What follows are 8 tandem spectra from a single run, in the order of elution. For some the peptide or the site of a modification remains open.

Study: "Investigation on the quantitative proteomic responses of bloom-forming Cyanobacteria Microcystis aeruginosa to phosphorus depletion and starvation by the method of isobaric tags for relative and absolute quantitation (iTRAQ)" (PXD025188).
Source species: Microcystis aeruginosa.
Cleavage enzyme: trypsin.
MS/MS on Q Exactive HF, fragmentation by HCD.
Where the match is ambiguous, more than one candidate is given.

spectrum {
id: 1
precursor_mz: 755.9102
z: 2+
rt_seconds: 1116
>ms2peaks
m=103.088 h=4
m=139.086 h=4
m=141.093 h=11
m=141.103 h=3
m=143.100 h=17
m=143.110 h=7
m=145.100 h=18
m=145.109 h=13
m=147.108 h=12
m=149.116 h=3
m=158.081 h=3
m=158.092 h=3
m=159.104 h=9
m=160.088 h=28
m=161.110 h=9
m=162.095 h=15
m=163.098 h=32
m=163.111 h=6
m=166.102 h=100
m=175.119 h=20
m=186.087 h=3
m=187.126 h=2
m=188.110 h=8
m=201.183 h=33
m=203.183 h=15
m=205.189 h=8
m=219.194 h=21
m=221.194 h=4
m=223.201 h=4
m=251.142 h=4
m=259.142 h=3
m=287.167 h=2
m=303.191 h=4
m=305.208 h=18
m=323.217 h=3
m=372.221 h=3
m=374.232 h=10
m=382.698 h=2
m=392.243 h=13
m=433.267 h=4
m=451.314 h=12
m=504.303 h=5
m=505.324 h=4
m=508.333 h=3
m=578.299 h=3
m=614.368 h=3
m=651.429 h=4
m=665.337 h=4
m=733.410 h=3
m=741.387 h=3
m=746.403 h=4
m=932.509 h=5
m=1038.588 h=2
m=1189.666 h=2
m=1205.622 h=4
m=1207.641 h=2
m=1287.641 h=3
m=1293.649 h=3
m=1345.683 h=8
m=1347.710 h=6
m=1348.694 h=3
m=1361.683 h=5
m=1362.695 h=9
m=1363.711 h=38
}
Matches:
#1 (itraq8)-GSESVGQATLTR via the M+1 peak 0.55
Ion assignments: {"175.119": "y1", "746.403": "y7", "932.509": "y9", "578.299": "b3", "665.337": "b4", "158.092": "y1-NH3", "259.142": "y2-NH3", "372.221": "y3-NH3", "305.208": "whole tag"}

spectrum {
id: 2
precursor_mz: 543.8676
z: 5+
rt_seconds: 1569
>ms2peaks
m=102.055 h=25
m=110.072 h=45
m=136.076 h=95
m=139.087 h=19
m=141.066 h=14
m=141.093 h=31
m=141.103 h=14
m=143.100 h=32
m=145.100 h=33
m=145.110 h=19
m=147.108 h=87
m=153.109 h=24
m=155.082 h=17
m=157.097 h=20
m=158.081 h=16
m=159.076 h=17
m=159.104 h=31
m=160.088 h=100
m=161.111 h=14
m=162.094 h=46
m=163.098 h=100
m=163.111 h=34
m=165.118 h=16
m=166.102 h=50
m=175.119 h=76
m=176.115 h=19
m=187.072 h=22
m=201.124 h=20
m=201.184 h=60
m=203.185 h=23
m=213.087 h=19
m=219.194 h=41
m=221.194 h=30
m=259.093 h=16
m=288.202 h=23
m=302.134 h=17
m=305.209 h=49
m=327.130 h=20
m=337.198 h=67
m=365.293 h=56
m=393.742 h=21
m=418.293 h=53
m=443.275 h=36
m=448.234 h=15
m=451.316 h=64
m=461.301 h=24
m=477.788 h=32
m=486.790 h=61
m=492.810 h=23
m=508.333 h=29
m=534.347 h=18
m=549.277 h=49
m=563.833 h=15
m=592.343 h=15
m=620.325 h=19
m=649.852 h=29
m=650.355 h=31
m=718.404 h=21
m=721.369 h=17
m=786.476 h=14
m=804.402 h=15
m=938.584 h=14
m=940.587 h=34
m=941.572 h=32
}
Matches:
#1 (itraq8)-RPDIVSPGGN(deam)AYGEEM(ox)TATC(cam)LR 0.65
#2 (itraq8)-RPDIVSPGGNAYGEEM(ox)TATC(cam)LR via the M+1 peak 0.20
Either deamidation, or the instrument picked a heavier isotope.
Ion assignments under the best match: {"175.119": "y1", "288.202": "y2", "448.234": "y3", "549.277": "y4", "620.325": "y5", "721.369": "y6", "337.198": "b3 2+", "786.476": "b4", "393.742": "b4 2+", "443.275": "b5 2+", "486.790": "b6 2+", "563.833": "b8 2+", "592.343": "b9 2+", "649.852": "b10 2+", "804.402": "y7-CH4SO", "477.788": "b6-H2O 2+", "327.130": "internal-PGGN(deam)", "102.055": "imm. E", "136.076": "imm. Y", "650.355": "b10 2+ iso1"}

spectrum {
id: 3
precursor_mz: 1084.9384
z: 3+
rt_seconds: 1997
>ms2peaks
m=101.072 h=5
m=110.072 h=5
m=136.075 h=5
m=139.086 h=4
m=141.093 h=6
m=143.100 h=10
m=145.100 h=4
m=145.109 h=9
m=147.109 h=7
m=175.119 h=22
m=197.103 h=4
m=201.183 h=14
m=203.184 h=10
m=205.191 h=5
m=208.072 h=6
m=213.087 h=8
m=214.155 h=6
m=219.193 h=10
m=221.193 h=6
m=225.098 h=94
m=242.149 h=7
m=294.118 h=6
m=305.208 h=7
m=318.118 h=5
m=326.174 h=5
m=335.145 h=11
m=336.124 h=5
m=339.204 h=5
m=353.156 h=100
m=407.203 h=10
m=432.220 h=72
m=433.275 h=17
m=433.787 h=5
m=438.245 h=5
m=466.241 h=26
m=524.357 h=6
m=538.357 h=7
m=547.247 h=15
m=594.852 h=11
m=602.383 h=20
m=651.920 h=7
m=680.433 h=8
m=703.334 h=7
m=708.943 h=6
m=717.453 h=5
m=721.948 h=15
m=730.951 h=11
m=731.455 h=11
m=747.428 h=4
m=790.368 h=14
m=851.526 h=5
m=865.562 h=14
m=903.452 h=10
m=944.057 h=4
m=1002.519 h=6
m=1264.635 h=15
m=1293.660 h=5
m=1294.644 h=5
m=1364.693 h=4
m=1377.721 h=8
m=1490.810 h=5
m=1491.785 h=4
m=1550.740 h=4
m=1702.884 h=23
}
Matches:
#1 (itraq8)-QK(itraq8)PIQVGTIQGQAYQVISGVN(deam)AGER via the M+2 peak 0.90
Molecular formula: C128[13C]14H236N40[15N]2O44
Calculated mass: 3249.7931 Da
Bond coverage: 17 of 24
Residues the ladder does not order: P3-I4, I9-Q10, G11-Q12, Y14-Q15, G19-V20, A22-E24
Ion assignments: {"175.119": "y1", "432.220": "y4", "547.247": "y5", "703.334": "y7", "790.368": "y8", "903.452": "y9", "1002.519": "y10", "1293.660": "y12", "1364.693": "y13", "433.275": "b1", "865.562": "b2", "538.357": "b4 2+", "602.383": "b5 2+", "651.920": "b6 2+", "680.433": "b7 2+", "730.951": "b8 2+", "851.526": "b10 2+", "944.057": "b12 2+", "721.948": "b8-H2O 2+", "339.204": "internal-PIQ", "101.072": "imm. Q", "136.075": "imm. Y", "731.455": "b8 2+ iso1"}

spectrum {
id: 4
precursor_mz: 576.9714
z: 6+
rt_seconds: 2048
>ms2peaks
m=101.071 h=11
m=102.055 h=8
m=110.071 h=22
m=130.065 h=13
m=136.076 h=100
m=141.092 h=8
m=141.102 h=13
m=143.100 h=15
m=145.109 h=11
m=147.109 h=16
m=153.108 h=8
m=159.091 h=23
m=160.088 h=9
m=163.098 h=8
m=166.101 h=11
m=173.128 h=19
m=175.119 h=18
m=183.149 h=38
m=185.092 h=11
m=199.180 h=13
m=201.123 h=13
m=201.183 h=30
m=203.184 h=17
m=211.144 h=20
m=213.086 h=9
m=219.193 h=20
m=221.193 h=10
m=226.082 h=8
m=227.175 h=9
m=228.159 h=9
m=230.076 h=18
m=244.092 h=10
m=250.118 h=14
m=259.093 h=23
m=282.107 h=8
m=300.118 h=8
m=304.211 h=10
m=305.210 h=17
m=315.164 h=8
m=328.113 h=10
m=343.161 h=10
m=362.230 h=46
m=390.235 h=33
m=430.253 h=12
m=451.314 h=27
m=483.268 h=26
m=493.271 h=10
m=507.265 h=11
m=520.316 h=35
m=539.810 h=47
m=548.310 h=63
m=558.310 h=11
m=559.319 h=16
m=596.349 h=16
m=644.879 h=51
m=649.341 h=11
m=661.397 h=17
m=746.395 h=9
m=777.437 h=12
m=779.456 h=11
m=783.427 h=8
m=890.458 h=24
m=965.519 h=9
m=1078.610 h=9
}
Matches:
#1 (itraq8)-GWINDINETQNTTVNYPIIADGDRK(itraq8) via the M+1 peak 0.65
#2 (itraq8)-GWINDIN(deam)ETQNTTVNYPIIADGDRK(itraq8) 0.15
#3 (itraq8)-GWINDINETQN(deam)TTVNYPIIADGDRK(itraq8) 0.15
Either deamidation, or the instrument picked a heavier isotope.
Ion assignments under the best match: {"451.314": "y1", "304.211": "y2 2+", "779.456": "y4", "390.235": "y4 2+", "965.519": "y6", "483.268": "y6 2+", "1078.610": "y7", "539.810": "y7 2+", "596.349": "y8 2+", "644.879": "y9 2+", "430.253": "y9 3+", "783.427": "y11 2+", "362.230": "b1", "548.310": "b2", "661.397": "b3", "890.458": "b5", "520.316": "a2", "173.128": "internal-TV-CO", "183.149": "internal-PI-CO", "199.180": "internal-II-CO", "201.123": "internal-TV", "211.144": "internal-PI", "226.082": "internal-NE-H2O", "227.175": "internal-II", "230.076": "internal-ND", "244.092": "internal-NE", "315.164": "internal-TVN", "343.161": "internal-IND", "101.071": "imm. Q", "102.055": "imm. E", "136.076": "imm. Y", "159.091": "imm. W", "305.210": "whole tag"}

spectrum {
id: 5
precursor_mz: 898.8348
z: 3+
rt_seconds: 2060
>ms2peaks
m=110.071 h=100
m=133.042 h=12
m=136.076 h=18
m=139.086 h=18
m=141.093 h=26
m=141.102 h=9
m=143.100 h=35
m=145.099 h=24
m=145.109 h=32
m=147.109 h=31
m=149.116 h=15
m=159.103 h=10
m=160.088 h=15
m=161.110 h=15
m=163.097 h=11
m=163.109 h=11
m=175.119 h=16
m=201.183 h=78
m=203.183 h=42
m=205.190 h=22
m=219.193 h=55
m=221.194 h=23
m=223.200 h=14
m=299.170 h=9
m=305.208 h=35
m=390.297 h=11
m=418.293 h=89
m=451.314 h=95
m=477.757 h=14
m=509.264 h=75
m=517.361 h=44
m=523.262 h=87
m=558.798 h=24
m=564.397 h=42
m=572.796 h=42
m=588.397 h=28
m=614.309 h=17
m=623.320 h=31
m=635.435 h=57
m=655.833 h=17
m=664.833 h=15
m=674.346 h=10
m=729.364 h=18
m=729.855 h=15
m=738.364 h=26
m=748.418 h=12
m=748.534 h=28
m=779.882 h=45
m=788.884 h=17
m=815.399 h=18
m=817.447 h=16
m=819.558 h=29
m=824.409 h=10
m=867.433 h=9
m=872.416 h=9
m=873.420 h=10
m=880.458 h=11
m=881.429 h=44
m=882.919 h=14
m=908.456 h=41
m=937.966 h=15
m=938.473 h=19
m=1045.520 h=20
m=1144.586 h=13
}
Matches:
#1 (itraq8)-LVAC(cam)C(cam)HVTTETANLAIALK(itraq8) via the M+1 peak 0.99
Molecular formula: C103[13C]14H201N31[15N]2O34S2
Calculated mass: 2692.4866 Da
Bond coverage: 16 of 18
Residues the ladder does not order: T9-E10, A15-I16
Ion assignments: {"451.314": "y1", "564.397": "y2", "635.435": "y3", "819.558": "y5", "418.293": "b1", "517.361": "b2", "588.397": "b3", "748.418": "b4", "908.456": "b5", "1045.520": "b6", "523.262": "b6 2+", "1144.586": "b7", "572.796": "b7 2+", "623.320": "b8 2+", "738.364": "b10 2+", "788.884": "b11 2+", "824.409": "b12 2+", "881.429": "b13 2+", "937.966": "b14 2+", "614.309": "b8-H2O 2+", "664.833": "b9-H2O 2+", "729.364": "b10-H2O 2+", "779.882": "b11-H2O 2+", "815.399": "b12-H2O 2+", "872.416": "b13-H2O 2+", "390.297": "a1", "880.458": "a5", "299.170": "internal-ANL", "110.071": "imm. H", "133.042": "imm. C(cam)", "305.208": "whole tag", "938.473": "b14 2+ iso1"}

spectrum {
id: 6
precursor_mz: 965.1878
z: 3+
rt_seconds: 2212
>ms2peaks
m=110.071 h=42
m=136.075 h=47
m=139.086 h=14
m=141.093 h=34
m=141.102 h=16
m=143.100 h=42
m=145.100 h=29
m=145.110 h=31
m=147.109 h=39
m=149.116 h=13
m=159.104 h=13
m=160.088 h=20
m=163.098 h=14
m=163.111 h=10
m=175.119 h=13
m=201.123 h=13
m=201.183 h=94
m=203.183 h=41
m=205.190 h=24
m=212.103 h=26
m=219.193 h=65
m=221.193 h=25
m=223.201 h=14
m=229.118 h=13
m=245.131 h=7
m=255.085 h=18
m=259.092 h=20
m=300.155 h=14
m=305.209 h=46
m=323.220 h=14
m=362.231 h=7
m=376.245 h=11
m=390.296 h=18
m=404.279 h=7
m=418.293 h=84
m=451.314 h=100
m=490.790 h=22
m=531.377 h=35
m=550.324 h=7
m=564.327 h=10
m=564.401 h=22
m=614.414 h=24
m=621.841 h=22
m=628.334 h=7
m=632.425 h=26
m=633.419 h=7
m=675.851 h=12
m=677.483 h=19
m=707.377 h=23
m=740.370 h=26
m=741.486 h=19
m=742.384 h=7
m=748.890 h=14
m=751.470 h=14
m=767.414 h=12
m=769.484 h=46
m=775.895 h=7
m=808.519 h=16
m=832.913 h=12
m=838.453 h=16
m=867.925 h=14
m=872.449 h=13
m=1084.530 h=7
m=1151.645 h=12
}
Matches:
#1 (itraq8)-IITHPNFN(deam)GNTLDN(deam)DIMLIK(itraq8) 0.80
#2 (itraq8)-IITHPNFN(deam)GN(deam)TLDNDIMLIK(itraq8) 0.10
Too few site-determining ions to place the modification firmly.
Ion assignments under the best match: {"451.314": "y1", "564.401": "y2", "677.483": "y3", "808.519": "y4", "1151.645": "y7", "418.293": "b1", "531.377": "b2", "632.425": "b3", "769.484": "b4", "490.790": "b6 2+", "564.327": "b7 2+", "621.841": "b8 2+", "707.377": "b10 2+", "614.414": "b3-H2O", "751.470": "b4-H2O", "376.245": "b4-H2O 2+", "748.890": "b11-H2O 2+", "390.296": "a1", "741.486": "a4", "110.071": "imm. H", "305.209": "whole tag"}

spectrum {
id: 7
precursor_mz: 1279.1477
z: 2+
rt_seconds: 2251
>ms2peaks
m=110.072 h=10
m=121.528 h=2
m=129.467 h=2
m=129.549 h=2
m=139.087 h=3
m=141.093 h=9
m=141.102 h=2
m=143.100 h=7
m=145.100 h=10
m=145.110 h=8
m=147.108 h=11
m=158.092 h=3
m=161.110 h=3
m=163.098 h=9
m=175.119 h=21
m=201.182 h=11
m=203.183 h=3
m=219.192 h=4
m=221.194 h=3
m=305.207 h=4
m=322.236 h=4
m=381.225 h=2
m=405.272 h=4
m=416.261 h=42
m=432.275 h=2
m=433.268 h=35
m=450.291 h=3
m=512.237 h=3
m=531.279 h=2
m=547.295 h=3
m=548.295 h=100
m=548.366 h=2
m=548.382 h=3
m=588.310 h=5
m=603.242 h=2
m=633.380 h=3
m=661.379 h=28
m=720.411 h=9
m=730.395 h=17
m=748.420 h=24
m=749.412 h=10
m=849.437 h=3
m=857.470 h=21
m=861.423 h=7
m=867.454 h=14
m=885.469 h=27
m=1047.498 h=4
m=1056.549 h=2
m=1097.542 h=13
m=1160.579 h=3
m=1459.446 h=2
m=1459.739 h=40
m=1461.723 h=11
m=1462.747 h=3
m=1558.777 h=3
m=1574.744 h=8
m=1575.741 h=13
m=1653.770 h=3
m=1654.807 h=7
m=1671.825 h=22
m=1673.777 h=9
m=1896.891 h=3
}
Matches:
#1 (itraq8)-QDISHPN(deam)GLELWLC(cam)GDQIR via the M+1 peak 0.90
Molecular formula: C104[13C]7H174N31[15N]O35S
Calculated mass: 2555.2745 Da
Bond coverage: 14 of 18
Residues the ladder does not order: G8-E10, L13-C14, Q17-I18
Ion assignments: {"175.119": "y1", "416.261": "y3", "531.279": "y4", "588.310": "y5", "861.423": "y7", "1047.498": "y8", "1160.579": "y9", "1459.739": "y12", "1574.744": "y13", "1671.825": "y14", "433.268": "b1", "548.295": "b2", "661.379": "b3", "748.420": "b4", "885.469": "b5", "1097.542": "b7", "158.092": "y1-NH3", "1654.807": "y14-NH3", "730.395": "b4-H2O", "867.454": "b5-H2O", "405.272": "a1", "633.380": "a3", "720.411": "a4", "857.470": "a5", "512.237": "internal-PN(deam)GLE", "110.072": "imm. H", "1575.741": "y13 iso1"}

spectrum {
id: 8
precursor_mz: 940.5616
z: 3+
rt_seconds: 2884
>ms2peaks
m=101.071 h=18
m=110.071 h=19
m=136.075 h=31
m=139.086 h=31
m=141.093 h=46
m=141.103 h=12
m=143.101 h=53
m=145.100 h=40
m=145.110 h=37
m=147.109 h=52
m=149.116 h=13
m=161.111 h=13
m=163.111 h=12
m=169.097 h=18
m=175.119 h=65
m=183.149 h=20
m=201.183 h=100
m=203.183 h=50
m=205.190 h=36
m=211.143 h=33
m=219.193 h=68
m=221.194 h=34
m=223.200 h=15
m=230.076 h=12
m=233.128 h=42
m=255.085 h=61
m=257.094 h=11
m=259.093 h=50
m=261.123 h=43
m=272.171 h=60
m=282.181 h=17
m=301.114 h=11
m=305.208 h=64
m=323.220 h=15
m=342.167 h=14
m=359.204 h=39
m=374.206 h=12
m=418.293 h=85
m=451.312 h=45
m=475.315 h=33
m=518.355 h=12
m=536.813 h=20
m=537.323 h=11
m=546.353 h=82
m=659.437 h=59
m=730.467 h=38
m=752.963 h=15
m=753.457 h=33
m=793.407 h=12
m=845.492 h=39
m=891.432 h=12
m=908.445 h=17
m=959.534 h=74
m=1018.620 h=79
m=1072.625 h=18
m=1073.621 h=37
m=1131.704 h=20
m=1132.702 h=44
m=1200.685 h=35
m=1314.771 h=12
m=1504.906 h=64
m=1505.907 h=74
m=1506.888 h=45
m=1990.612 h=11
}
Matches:
#1 (itraq8)-IGAIADNLQLPYLLGAVK(itraq8)PSR via the M+2 peak 0.98
Molecular formula: C115[13C]14H217N33[15N]2O34
Calculated mass: 2816.6738 Da
Bond coverage: 14 of 20
Residues the ladder does not order: P11-L13, G15-K18, P19-S20
Ion assignments: {"175.119": "y1", "359.204": "y3", "1018.620": "y7", "1131.704": "y8", "1504.906": "y11", "752.963": "y11 2+", "418.293": "b1", "475.315": "b2", "546.353": "b3", "659.437": "b4", "730.467": "b5", "845.492": "b6", "959.534": "b7", "1072.625": "b8", "1200.685": "b9", "518.355": "a3", "301.114": "internal-ADN", "374.206": "internal-LPY", "101.071": "imm. Q", "136.075": "imm. Y", "305.208": "whole tag", "1073.621": "b8 iso1", "1132.702": "y8 iso1", "1505.907": "y11 iso1"}